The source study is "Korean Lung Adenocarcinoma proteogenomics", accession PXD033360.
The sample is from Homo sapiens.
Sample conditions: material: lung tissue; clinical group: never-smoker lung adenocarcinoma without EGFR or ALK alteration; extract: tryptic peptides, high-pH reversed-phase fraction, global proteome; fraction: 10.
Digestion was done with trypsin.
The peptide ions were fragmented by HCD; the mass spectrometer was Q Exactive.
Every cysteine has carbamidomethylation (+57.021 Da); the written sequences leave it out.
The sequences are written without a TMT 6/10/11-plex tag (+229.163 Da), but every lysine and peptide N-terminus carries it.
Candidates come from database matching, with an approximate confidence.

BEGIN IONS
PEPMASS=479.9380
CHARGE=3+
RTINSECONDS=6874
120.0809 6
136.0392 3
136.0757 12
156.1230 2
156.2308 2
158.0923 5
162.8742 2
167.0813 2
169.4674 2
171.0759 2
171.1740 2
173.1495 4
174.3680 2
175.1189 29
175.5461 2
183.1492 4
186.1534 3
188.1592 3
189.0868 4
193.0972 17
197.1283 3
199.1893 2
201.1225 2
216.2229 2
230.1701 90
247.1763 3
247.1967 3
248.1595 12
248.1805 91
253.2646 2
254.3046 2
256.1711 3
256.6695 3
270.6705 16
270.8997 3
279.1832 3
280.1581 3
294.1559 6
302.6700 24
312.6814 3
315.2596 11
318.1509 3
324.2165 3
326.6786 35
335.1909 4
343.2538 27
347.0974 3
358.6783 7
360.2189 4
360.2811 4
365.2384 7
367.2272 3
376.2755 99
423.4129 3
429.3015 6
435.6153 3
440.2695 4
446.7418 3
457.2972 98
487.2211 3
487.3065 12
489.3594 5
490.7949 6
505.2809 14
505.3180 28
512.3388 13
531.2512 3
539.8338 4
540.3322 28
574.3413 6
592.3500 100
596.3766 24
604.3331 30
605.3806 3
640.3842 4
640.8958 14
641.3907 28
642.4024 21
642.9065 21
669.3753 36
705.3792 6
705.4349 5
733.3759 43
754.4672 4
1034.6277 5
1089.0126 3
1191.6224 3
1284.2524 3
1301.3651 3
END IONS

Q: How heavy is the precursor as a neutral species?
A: That works out to 1436.792 Da: (m/z − 1.00728) × 3.

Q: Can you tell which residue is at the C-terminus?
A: K (lysine).

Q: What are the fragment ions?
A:
376.2755  y1+ +K
505.3180  y2+ +E
592.3500  y3+ +S
705.4349  y4+ +L
343.2538  b1+ +L
457.2972  b2+ +N
604.3331  b3+ +M[Oxidation]
733.3759  b4+ +E
487.3065  y2-H2O+
574.3413  y3-H2O+
440.2695  b2-NH3+
540.3322  b3-CH4SO+
669.3753  b4-CH4SO+
315.2596  a1+
429.3015  a2+
705.3792  a4+
230.1701  whole tag

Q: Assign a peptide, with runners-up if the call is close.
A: LNM[Oxidation]ELSEK (0.99)

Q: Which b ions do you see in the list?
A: b1, b2, b3 and b4.

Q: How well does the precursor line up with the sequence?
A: The deviation from the calculated m/z of 479.9390 is -2.0 ppm.

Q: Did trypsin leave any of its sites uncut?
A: None were missed.

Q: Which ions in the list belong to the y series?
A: y1, y2, y3 and y4.